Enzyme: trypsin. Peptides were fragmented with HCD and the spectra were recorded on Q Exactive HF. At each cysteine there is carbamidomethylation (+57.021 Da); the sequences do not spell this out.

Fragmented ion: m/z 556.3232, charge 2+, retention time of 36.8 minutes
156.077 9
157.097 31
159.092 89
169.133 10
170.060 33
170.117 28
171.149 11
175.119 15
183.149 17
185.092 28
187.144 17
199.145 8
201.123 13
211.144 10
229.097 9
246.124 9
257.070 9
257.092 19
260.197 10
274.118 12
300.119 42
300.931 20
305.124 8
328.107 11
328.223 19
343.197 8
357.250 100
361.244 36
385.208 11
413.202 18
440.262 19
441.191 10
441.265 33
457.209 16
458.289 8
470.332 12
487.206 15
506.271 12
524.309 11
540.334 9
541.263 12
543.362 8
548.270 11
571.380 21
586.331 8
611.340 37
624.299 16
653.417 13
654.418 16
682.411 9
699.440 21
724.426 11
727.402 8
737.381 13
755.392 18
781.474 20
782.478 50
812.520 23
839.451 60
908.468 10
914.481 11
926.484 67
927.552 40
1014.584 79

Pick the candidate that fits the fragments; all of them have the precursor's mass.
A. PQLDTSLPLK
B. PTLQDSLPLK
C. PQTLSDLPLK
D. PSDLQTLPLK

Candidate D: PSDLQTLPLK. How many b and y ions match? 5 for A, 5 for B, 5 for C and 13 for D.

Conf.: 99%
Peak assignments: 157.097 [a_2], 185.092 [b_2], 260.197 [y_2], 300.119 [b_3], 343.197 [internal LQT], 357.250 [y_3], 385.208 [a_4], 413.202 [b_4], 470.332 [y_4], 541.263 [b_5], 571.380 [y_5], 624.299 [b_6-H2O], 682.411 [y_6-NH3], 699.440 [y_6], 727.402 [a_7], 737.381 [b_7-H2O], 755.392 [b_7], 812.520 [y_7], 927.552 [y_8], 1014.584 [y_9]